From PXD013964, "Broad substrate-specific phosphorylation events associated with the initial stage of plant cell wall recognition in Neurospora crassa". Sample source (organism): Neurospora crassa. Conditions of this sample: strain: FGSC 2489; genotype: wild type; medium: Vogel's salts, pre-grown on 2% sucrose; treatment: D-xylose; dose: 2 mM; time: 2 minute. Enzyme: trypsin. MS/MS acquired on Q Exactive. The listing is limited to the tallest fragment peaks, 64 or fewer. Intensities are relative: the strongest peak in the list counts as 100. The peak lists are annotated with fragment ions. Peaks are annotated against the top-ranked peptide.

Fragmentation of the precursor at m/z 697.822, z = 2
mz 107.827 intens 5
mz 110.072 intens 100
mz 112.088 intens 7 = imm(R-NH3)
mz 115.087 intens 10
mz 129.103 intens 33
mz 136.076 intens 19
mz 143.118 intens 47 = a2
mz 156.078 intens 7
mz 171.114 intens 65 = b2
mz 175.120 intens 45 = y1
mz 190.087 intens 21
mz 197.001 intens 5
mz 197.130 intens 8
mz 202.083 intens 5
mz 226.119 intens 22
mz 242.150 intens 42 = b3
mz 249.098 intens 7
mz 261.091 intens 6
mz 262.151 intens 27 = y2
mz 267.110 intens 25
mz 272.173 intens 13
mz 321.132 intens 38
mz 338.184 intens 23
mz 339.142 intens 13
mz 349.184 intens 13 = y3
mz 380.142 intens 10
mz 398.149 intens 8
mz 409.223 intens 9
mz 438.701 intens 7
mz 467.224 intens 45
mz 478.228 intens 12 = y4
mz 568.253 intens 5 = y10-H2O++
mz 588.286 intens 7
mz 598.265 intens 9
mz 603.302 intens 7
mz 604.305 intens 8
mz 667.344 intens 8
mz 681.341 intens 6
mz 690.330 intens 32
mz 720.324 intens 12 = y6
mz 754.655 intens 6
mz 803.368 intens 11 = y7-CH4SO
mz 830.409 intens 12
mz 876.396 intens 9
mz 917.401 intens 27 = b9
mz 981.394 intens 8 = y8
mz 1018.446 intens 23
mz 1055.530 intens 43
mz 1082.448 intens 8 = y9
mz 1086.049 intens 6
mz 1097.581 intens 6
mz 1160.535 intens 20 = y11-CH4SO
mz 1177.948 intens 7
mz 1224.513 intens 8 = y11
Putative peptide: AVAATNM[Oxidation]NQESSR
Est. probability: 0.99
Other candidates: n/a
Modifications: oxidation on M7; Theoretical neutral mass: 1393.6256 Da; Protein match: Kinesin heavy chain (kin, P48467); Order taken from the database: A1-V2, N6-M7, N8-Q9